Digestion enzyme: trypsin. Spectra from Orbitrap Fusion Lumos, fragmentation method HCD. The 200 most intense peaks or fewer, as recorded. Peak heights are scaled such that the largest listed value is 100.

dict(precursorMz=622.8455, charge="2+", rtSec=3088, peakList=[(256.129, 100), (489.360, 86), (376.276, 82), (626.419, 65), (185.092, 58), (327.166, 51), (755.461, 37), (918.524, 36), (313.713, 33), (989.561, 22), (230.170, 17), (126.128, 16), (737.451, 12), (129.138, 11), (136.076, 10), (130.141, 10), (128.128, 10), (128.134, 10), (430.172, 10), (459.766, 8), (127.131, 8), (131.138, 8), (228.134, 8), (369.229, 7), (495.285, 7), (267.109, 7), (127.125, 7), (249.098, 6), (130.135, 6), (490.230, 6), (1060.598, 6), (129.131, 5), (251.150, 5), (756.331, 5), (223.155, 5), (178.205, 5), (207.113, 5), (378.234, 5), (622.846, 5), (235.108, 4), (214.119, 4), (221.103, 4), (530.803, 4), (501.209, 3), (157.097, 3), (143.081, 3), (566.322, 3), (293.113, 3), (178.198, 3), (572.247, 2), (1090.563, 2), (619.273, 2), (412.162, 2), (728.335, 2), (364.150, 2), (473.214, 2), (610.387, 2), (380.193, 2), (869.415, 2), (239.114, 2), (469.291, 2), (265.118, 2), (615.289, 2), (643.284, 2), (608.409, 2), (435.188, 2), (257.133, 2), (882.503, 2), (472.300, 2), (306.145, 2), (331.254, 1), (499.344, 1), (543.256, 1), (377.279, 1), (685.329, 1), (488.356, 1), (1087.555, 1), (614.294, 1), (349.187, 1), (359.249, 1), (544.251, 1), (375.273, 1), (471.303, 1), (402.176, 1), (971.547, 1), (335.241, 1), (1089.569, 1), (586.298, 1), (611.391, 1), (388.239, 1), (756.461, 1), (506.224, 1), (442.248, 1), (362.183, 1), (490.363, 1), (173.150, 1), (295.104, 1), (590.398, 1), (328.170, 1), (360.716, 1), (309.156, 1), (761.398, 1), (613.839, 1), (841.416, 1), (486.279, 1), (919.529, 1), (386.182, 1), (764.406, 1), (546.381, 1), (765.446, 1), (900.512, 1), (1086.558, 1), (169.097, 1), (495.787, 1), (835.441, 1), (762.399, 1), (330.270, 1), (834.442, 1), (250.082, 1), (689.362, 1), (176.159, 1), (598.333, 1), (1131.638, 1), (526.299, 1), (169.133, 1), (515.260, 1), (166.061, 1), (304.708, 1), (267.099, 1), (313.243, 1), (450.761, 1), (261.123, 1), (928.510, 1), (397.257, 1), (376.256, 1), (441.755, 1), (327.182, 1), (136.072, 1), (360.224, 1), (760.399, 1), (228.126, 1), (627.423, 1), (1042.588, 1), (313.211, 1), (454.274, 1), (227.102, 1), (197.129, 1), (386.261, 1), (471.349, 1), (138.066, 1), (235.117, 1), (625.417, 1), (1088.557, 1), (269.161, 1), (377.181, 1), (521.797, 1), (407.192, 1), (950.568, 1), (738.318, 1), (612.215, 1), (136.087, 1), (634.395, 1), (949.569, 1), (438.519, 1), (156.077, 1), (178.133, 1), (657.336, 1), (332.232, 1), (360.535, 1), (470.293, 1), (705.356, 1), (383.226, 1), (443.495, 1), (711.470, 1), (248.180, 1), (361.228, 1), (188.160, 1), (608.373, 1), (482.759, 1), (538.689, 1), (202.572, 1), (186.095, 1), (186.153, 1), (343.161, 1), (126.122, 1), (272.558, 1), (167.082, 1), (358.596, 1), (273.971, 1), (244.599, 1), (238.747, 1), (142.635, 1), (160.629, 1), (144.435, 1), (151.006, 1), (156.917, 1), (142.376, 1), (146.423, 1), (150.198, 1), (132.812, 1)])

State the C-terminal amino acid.
K, that is, lysine.

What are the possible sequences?
(+42.01)-AAAAYEHLK(+229.16)
How sure: firm

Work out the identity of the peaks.
376.276 -> y1; 489.360 -> y2; 626.419 -> y3; 755.461 -> y4; 378.234 -> y4^2; 918.524 -> y5; 459.766 -> y5^2; 989.561 -> y6; 495.285 -> y6^2; 1060.598 -> y7; 530.803 -> y7^2; 1131.638 -> y8; 566.322 -> y8^2; 185.092 -> b2; 256.129 -> b3; 327.166 -> b4; 490.230 -> b5; 619.273 -> b6; 756.331 -> b7; 869.415 -> b8; 359.249 -> y1-17; 471.349 -> y2-18; 608.409 -> y3-18; 737.451 -> y4-18; 369.229 -> y4-18^2; 900.512 -> y5-18; 450.761 -> y5-18^2; 971.547 -> y6-18; 486.279 -> y6-18^2; 1042.588 -> y7-18; 521.797 -> y7-18^2; 167.082 -> b2-18; 309.156 -> b4-18; 738.318 -> b7-18; 157.097 -> a2; 228.134 -> a3; 728.335 -> a7; 841.416 -> a8; 613.839 -> precursor-18^2; 622.846 -> precursor^2; 143.081 -> int. AA; 207.113 -> int. AY-28; 214.119 -> int. AAA; 223.155 -> int. HL-28; 235.108 -> int. AY; 239.114 -> int. EH-28; 249.098 -> int. EH-18; 251.150 -> int. HL; 265.118 -> int. YE-28; 267.109 -> int. EH; 293.113 -> int. YE; 306.145 -> int. AAY; 362.183 -> int. EHL-18; 364.150 -> int. AYE; 377.181 -> int. AAAY; 380.193 -> int. EHL; 412.162 -> int. YEH-18; 430.172 -> int. YEH; 435.188 -> int. AAYE; 501.209 -> int. AYEH; 543.256 -> int. YEHL; 136.076 -> Y immonium; 230.170 -> whole tag; 126.122 -> tag reporter; 126.128 -> tag reporter; 127.125 -> tag reporter; 127.131 -> tag reporter; 128.128 -> tag reporter; 128.134 -> tag reporter; 129.131 -> tag reporter; 129.138 -> tag reporter; 130.135 -> tag reporter; 130.141 -> tag reporter; 131.138 -> tag reporter; 186.095 -> b2 M+1; 257.133 -> b3 M+1; 328.170 -> b4 M+1; 377.279 -> y1 M+1; 490.363 -> y2 M+1; 495.787 -> y6^2 M+1; 627.423 -> y3 M+1; 756.461 -> y4 M+1; 919.529 -> y5 M+1

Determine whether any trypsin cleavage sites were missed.
Zero missed sites.

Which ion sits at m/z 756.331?
m/z 756.331 is assigned as b7, that is, the first 7 residues (AAAAYEH), charge 1+.

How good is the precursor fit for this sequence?
The theoretical value, m/z 622.8455, yields a relative error of +0.1 ppm.

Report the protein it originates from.
Phosphatidylinositol-3-phosphatase SAC1 (Sacm1l, Q9EP69), residues 2 to 10.